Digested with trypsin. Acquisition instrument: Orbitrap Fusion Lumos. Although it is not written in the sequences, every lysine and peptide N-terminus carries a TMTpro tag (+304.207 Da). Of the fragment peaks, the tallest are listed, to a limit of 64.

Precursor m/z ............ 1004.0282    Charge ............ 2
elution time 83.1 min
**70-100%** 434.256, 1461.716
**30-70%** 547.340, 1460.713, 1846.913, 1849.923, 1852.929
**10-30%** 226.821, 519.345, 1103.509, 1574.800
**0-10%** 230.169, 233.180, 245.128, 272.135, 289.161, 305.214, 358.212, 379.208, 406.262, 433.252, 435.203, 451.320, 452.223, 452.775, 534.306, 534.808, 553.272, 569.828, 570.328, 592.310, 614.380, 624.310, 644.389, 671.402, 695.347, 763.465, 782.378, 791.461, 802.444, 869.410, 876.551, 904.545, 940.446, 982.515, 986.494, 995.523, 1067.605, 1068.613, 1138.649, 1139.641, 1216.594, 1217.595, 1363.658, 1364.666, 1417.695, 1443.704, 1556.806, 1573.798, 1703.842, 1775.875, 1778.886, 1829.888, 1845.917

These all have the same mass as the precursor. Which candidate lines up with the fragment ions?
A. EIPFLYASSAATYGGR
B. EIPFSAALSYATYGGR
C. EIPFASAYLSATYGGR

The peptide is EIPFLYASSAATYGGR (A). Count of matched b and y ions: 20 for A, 12 for B and 12 for C.

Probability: 0.99
Annotation:
int(PF): 245.128
y3-NH3: 272.135
y3: 289.161
intact tag: 305.214
int(IPF): 358.212
a1: 406.262
b1: 434.256
y4: 452.223
a2: 519.345
b2: 547.340
y5: 553.272
int(PFLYA): 592.310
y6: 624.310
b3: 644.389
y7: 695.347
a4: 763.465
y8: 782.378
b4: 791.461
y9: 869.410
a5: 876.551
b5: 904.545
y10: 940.446
prec-NH3^2: 995.523
b6: 1067.605
b6+i: 1068.613
y11: 1103.509
b7: 1138.649
y12: 1216.594
y12+i: 1217.595
y13: 1363.658
y14: 1460.713
y15: 1573.798